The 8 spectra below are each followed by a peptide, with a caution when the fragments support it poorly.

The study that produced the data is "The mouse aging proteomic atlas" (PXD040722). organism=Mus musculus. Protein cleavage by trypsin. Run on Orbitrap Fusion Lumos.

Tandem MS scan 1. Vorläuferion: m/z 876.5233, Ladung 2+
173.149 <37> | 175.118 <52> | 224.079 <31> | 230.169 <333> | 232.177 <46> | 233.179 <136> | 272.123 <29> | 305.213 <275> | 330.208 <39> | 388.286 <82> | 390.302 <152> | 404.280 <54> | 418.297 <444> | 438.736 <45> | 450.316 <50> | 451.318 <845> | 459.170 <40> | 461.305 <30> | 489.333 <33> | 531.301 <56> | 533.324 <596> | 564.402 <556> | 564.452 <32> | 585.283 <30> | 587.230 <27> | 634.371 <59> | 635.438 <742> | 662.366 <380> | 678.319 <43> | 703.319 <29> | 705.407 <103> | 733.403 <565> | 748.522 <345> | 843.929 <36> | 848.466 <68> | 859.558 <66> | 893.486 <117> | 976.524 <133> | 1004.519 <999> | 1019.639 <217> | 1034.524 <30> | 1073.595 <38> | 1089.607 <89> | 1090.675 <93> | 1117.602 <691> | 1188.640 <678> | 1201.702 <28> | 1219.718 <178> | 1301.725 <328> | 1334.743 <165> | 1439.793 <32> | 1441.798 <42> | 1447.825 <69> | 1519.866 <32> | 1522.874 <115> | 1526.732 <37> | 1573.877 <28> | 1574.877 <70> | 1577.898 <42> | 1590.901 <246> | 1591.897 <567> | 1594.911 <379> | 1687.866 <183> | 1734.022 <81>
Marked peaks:
y1: 451.32
y2: 564.40
y3: 635.44
y4: 748.52
y6: 1019.64
y7: 1090.68
y8: 1219.72
y9: 1334.74
b1: 418.30
b2: 533.32
b3: 662.37
b4: 733.40
b6: 1004.52
b7: 1117.60
b8: 1188.64
b9: 1301.73
y5-NH3: 859.56
y8-H2O: 1201.70
a1: 390.30
a3: 634.37
a4: 705.41
a6: 976.52
a7: 1089.61
internal E(me)Q: 272.12
internal DEAE(me): 459.17
cleaved tag: 305.21
Sequence: (tmtpro)-LDEAE(me)QLALK(tmtpro)
Assignment confidence: toss-up
Other contenders: (tmtpro)-LDEAE(me)QIALK(tmtpro) - toss-up

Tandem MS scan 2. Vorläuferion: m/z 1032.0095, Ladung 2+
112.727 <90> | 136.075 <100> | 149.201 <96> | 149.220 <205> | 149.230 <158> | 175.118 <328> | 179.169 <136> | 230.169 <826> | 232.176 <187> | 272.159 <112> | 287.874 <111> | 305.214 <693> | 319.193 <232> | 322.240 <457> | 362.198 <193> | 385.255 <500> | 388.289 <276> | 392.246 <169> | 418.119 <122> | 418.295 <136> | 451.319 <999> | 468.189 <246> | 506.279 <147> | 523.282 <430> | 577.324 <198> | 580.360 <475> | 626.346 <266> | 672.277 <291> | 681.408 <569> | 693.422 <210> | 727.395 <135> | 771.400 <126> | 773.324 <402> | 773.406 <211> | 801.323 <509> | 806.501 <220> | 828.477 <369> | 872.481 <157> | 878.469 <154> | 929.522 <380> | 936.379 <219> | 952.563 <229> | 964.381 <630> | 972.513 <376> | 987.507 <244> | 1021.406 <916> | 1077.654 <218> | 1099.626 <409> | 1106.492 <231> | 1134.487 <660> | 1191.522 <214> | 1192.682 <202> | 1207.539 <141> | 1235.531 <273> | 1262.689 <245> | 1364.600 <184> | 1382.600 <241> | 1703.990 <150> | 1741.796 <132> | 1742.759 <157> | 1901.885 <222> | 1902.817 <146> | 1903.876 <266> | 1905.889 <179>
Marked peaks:
y1: 451.32
y2: 580.36
y3: 681.41
y4: 828.48
y5: 929.52
y7: 1099.63
y8: 1262.69
b1: 523.28
b2: 672.28
b3: 801.32
b4: 964.38
b5: 1021.41
b6: 1134.49
b7: 1235.53
b8: 1382.60
b8-H2O: 1364.60
a3: 773.32
a6: 1106.49
a7: 1207.54
internal GLT: 272.16
imm(Y): 136.08
cleaved tag: 305.21
Sequence: [+304.2071]-W[+31.9898]C[+45.9877]EYGLTFTEK[+304.2071]
Assignment confidence: toss-up

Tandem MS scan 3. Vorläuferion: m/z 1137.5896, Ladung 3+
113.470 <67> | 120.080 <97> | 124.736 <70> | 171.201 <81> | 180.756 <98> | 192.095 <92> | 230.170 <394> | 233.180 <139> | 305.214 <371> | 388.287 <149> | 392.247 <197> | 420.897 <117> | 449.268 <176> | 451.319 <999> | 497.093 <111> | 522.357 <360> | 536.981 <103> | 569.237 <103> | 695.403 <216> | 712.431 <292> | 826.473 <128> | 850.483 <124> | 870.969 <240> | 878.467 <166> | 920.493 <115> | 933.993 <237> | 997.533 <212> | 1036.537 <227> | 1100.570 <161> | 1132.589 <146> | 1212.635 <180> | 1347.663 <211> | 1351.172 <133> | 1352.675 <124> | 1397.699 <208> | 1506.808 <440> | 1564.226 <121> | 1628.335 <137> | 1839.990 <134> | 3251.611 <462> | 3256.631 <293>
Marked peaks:
y1: 451.32
y2: 522.36
y3: 712.43
y4: 826.47
y6: 997.53
y9: 1212.64
y11: 1397.70
b1: 392.25
b2: 449.27
b6: 878.47
b11: 1506.81
b14++: 933.99
y3-NH3: 695.40
y22-NH3++: 1351.17
imm(F): 120.08
cleaved tag: 305.21
Sequence: (tmtpro)-SGPFGQIFRPDNFVFGQSGAGNNW(kyn)AK(tmtpro)
Assignment confidence: toss-up

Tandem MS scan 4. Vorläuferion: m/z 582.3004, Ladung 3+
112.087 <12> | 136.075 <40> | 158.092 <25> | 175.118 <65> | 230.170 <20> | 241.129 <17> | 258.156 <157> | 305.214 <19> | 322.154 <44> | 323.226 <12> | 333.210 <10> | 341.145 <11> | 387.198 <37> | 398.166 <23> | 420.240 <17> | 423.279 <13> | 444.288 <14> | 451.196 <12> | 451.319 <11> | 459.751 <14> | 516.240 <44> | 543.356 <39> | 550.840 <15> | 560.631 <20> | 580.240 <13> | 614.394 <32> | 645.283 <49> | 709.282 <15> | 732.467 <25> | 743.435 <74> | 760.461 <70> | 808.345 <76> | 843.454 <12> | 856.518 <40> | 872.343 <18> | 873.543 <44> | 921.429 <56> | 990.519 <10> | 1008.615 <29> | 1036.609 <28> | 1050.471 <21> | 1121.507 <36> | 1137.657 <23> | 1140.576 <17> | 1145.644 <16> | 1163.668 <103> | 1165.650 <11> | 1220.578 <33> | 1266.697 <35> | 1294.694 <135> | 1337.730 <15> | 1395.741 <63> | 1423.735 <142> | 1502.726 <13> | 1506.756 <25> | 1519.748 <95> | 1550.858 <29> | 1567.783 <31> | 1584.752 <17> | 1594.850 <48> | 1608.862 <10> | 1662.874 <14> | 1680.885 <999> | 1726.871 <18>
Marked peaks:
y1: 175.12
y2: 322.15
y3: 451.20
y4: 580.24
y5: 709.28
y6: 872.34
b4: 760.46
b5: 873.54
b6: 1036.61
b7: 1165.65
b8: 1294.69
b9: 1423.74
y1-NH3: 158.09
y2-CH4SO: 258.16
y3-CH4SO: 387.20
y4-CH4SO: 516.24
y5-CH4SO: 645.28
y6-CH4SO: 808.35
y7-CH4SO: 921.43
y8-CH4SO: 1050.47
y9-CH4SO: 1121.51
y10-CH4SO: 1220.58
b2-NH3: 543.36
b3-NH3: 614.39
b4-NH3: 743.44
b5-NH3: 856.52
a4: 732.47
a6: 1008.62
a7: 1137.66
a8: 1266.70
a9: 1395.74
imm(R-NH3): 112.09
imm(Y): 136.08
cleaved tag: 305.21
Sequence: (tmtpro)-RVAELYEEEM(ox)R
Assignment confidence: near certain
Modified residues: a TMTpro tag on the N-terminus and oxidation on M10

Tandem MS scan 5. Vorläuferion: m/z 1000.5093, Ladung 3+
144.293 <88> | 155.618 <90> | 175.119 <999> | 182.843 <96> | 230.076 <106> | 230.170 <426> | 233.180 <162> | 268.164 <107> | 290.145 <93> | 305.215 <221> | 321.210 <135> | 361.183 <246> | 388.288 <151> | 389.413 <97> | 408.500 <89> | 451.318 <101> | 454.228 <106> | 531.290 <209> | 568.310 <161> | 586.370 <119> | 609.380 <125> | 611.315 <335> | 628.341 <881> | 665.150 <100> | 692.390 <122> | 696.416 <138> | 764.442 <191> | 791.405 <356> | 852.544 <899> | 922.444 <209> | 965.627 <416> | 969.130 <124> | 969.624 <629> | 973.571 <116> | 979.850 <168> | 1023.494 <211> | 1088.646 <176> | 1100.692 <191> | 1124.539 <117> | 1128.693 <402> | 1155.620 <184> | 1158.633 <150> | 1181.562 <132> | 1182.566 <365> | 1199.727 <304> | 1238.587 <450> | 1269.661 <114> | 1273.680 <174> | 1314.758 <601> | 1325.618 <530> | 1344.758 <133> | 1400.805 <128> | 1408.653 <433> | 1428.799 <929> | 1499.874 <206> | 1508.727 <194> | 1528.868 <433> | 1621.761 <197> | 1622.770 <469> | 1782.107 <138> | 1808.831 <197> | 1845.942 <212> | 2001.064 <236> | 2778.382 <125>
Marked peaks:
y1: 175.12
y2: 290.15
y3: 361.18
y5: 531.29
y6: 628.34
y7: 791.41
y8: 922.44
y9: 1023.49
y10: 1124.54
y11: 1181.56
y12: 1238.59
y13: 1325.62
b2: 852.54
b3: 965.63
b4: 1128.69
b5: 1199.73
b6: 1314.76
b7: 1428.80
b8++: 764.44
y6-NH3: 611.32
y14-CH4SO: 1408.65
y16-CH4SO: 1621.76
a4: 1100.69
a7: 1400.81
internal N(deam)N: 230.08
internal PGI: 268.16
internal PGIAD: 454.23
cleaved tag: 305.22
Sequence: (tmtpro)-K(tmtpro)DLYAN(deam)NVM(ox)SGGTTMYPGIADR
Assignment confidence: very likely
Other contenders: (tmtpro)-K(tmtpro)DLYANN(deam)VM(ox)SGGTTMYPGIADR - long shot
Modified residues: a TMTpro tag on the N-terminus, a TMTpro tag on K1, deamidation on N6 and oxidation on M9

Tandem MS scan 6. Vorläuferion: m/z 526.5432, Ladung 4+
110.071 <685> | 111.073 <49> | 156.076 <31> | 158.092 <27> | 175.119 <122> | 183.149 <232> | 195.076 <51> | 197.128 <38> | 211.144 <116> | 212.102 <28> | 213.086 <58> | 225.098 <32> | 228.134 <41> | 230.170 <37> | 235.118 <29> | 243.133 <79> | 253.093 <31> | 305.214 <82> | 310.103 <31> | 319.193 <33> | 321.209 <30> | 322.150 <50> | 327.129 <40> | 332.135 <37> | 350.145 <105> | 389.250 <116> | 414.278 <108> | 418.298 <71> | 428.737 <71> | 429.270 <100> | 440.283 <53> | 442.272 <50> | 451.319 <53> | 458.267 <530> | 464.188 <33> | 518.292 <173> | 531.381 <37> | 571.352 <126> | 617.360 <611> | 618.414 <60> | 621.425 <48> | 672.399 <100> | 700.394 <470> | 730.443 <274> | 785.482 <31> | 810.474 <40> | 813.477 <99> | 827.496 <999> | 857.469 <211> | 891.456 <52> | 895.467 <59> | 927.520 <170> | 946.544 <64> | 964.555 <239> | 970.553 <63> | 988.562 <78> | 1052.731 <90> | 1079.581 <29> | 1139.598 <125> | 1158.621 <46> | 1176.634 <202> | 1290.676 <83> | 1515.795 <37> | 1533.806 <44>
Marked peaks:
y1: 175.12
y3: 389.25
y4: 518.29
y5: 617.36
y6: 730.44
y7: 827.50
y8: 964.56
y9: 1079.58
y10: 1176.63
y11: 1290.68
b1: 458.27
b2: 571.35
b3: 700.39
b4: 813.48
b5: 927.52
b7: 1139.60
y1-NH3: 158.09
y7-NH3: 810.47
y8-H2O: 946.54
y10-H2O: 1158.62
a3: 672.40
a4: 785.48
internal PI-CO: 183.15
internal PI: 211.14
internal NP: 212.10
internal PD: 213.09
internal DH-CO: 225.10
internal IN: 228.13
internal HP: 235.12
internal LE: 243.13
internal DH: 253.09
internal NPD: 327.13
internal PDH: 350.15
internal NPDH: 464.19
imm(H): 110.07
cleaved tag: 305.21
imm(H) iso1: 111.07
Sequence: (tmtpro)-H(ox)LEINPDHPIVETLR
Assignment confidence: likely

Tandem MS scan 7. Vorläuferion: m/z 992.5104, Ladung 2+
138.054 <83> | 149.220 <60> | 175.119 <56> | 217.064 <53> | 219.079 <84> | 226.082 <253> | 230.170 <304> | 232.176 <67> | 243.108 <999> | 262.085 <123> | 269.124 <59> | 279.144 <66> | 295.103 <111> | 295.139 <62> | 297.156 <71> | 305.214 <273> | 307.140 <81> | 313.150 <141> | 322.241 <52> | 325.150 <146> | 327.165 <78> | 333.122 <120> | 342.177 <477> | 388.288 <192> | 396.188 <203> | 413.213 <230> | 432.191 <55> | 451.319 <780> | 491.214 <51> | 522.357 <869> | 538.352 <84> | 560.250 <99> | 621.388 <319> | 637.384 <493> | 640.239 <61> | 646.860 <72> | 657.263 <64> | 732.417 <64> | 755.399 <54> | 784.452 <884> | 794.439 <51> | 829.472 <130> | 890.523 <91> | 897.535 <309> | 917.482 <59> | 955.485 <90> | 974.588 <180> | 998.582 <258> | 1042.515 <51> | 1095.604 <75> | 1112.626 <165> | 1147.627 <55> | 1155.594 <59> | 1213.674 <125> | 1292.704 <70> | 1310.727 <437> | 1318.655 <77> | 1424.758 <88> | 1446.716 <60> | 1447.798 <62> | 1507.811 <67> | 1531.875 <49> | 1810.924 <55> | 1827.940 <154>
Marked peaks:
y1: 451.32
y2: 522.36
y3: 637.38
y4: 784.45
y5: 897.54
y6: 998.58
y7: 1112.63
y8: 1213.67
y9: 1310.73
y10: 1424.76
b2: 243.11
b3: 342.18
b4: 413.21
b5: 560.25
y7-NH3: 1095.60
y9-H2O: 1292.70
y9-H2O++: 646.86
y11-CH4SO: 1507.81
b2-NH3: 226.08
b3-NH3: 325.15
b4-NH3: 396.19
b6-NH3: 657.26
internal AM(ox): 219.08
internal M(ox)N: 262.09
internal NPT-H2O: 295.14
internal NPT: 313.15
internal AM(ox)N: 333.12
internal VAM(ox)N: 432.19
cleaved tag: 305.21
Sequence: NQVAM(ox)NPTNTIFDAK(tmtpro)
Assignment confidence: near certain
Modified residues: oxidation on M5 and a TMTpro tag on K15

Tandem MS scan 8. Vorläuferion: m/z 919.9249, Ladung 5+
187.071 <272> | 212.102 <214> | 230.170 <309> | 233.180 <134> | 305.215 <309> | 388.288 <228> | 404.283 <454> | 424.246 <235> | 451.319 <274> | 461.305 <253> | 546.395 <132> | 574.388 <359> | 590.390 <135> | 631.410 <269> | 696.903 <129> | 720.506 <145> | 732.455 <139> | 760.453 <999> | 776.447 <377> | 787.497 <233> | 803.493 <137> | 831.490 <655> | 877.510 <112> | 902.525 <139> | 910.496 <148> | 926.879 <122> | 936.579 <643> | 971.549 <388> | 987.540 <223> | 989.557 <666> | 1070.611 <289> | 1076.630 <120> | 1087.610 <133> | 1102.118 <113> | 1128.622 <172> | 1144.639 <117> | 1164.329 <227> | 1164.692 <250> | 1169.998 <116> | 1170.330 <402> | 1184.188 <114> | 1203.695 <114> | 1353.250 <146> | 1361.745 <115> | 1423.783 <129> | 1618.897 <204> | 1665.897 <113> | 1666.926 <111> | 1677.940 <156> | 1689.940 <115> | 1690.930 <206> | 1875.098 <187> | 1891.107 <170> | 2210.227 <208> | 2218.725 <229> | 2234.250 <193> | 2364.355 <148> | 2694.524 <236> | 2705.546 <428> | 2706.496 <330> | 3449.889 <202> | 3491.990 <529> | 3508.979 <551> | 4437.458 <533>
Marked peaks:
y1: 451.32
y3: 720.51
y5: 936.58
y7: 1164.69
y9++: 696.90
y11: 1618.90
y12: 1689.94
y15: 2364.36
y18++: 1353.25
y23+++: 1170.00
b1: 404.28
b2: 461.31
b3: 574.39
b4: 631.41
b5: 760.45
b6: 831.49
b7: 902.53
b8: 989.56
b14: 1891.11
b25+++: 1144.64
y2-NH3: 590.39
b8-H2O: 971.55
b9-H2O: 1070.61
a3: 546.40
a5: 732.46
a6: 803.49
internal GE: 187.07
cleaved tag: 305.22
y23+++ iso1: 1170.33
y12 iso1: 1690.93
Sequence: (tmtpro)-VGLGEAASVP(ox)GTVK(tmtpro)PEDK(tmtpro)LEAPELDLDSELRK(tmtpro)
Assignment confidence: likely